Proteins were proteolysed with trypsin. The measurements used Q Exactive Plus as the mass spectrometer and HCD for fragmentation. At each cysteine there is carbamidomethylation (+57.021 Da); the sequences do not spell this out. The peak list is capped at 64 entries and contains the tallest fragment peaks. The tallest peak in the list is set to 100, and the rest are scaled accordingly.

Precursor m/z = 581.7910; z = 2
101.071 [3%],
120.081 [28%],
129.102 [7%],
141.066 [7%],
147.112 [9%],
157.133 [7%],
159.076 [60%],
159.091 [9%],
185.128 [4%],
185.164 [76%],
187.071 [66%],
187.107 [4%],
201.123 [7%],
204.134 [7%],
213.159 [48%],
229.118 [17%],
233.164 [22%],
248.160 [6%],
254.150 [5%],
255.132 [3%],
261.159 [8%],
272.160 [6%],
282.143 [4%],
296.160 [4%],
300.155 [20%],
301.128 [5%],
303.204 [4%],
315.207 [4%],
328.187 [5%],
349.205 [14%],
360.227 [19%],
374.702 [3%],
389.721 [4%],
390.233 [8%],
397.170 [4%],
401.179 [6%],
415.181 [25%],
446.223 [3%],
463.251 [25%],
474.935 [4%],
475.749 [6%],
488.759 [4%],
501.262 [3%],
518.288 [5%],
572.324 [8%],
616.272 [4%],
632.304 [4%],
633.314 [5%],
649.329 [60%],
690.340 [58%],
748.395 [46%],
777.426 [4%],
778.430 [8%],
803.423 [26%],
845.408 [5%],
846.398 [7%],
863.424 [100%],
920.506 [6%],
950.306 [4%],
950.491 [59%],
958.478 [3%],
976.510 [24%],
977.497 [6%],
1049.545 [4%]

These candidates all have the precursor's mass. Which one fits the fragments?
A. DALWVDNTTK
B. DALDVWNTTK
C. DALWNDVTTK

DALDVWNTTK, option B.

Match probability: 0.99
Assigned peaks:
863.424: y(7)
187.071: b(2)
649.329: y(5)
159.076: a(2)
748.395: y(6)
415.181: b(4)
463.251: y(4)
976.510: y(8)
300.155: b(3)
229.118: int. LD
349.205: y(3)
159.091: imm. W
147.112: y(1)
201.123: int. LD-CO
129.102: y(1)-H2O
157.133: int. AL-CO
846.398: y(7)-NH3
248.160: y(2)
401.179: int. DVW
272.160: a(3)
328.187: int. LDV
301.128: int. WN
845.408: y(7)-H2O
488.759: y(8)++
282.143: b(3)-H2O
185.128: int. AL
397.170: b(4)-H2O
632.304: y(5)-NH3
446.223: y(4)-NH3
374.702: y(6)++